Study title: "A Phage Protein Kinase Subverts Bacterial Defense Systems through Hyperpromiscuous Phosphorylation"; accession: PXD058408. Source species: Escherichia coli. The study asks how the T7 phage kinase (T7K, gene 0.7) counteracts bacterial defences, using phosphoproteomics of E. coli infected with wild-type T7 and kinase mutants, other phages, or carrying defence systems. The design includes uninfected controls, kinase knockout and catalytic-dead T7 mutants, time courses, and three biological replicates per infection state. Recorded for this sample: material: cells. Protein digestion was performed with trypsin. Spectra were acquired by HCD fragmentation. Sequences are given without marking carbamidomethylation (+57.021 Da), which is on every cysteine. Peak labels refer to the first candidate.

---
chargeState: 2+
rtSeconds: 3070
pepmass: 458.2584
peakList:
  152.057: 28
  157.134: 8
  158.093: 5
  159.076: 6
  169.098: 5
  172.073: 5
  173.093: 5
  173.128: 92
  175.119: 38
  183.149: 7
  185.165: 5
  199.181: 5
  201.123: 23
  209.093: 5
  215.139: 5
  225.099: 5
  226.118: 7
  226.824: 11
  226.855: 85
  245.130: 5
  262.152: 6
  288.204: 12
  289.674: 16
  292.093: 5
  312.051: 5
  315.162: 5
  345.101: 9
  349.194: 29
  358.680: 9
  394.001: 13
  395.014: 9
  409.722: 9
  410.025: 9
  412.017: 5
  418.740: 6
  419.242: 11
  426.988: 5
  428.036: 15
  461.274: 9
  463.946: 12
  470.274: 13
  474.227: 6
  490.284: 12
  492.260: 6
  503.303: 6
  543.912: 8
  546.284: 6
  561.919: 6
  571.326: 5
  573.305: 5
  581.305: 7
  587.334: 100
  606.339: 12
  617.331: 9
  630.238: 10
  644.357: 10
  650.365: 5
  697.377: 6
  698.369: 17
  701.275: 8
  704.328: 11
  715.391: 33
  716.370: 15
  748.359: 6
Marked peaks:
175.12 y1 +R
288.20 y2 +L
419.24 y3 +M
490.28 y4 +A
587.33 y5 +P
715.39 y6 +Q
201.12 b2 +SI
158.09 y1-NH3
698.37 y6-NH3
173.13 a2
Best match: SIQPAMLR
Match confidence: 99%
Intensity explained: 39%; Bond coverage: 6 of 7; Source protein: Glycine dehydrogenase (decarboxylating) (gcvP, Q8XD33); Position in protein: 462-469; Taxon: Escherichia coli